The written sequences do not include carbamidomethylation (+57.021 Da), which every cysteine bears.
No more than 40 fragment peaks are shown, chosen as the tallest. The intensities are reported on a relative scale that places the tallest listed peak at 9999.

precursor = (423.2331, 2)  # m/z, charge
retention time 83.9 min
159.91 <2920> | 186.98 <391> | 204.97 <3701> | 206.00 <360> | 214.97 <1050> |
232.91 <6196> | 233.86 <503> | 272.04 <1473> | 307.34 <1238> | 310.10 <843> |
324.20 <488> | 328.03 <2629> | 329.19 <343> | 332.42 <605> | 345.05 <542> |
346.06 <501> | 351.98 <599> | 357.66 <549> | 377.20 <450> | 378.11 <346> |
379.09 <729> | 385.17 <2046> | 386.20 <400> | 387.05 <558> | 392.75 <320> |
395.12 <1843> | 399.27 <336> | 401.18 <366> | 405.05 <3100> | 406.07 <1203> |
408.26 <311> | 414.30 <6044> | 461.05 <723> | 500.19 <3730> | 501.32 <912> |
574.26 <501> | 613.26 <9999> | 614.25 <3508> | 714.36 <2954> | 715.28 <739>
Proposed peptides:
1. MTLDLPR: 99%
PTMs: none | Calculated mass: 844.4477 Da | Precursor mass error: +4.7 ppm | Explained intensity: 74% | Backbone bonds with an ion: 5 of 6 | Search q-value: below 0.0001 | Protein match: Protein TonB (tonB, P02929) | Position in protein: 1-7 | Organism: Escherichia coli
Peak labels:
  204.97 a2
  214.97 b2-H2O
  232.91 b2
  272.04 y2
  307.34 y5²⁺
  328.03 b3-H2O
  346.06 b3
  357.66 y6²⁺
  385.17 y3
  386.20 y3 iso1
  414.30 precursor-H2O²⁺
  461.05 b4
  500.19 y4
  501.32 y4 iso1
  574.26 b5
  613.26 y5
  614.25 y5 iso1
  714.36 y6
  715.28 y6 iso1

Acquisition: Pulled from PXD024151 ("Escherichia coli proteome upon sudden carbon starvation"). Taxon: Escherichia coli. The sample: material: cells. The proteins had been digested by trypsin. Fragmentation was carried out by CID, with LTQ Orbitrap Elite as the instrument. MS2 resolution: low (0.5 m/z tolerance).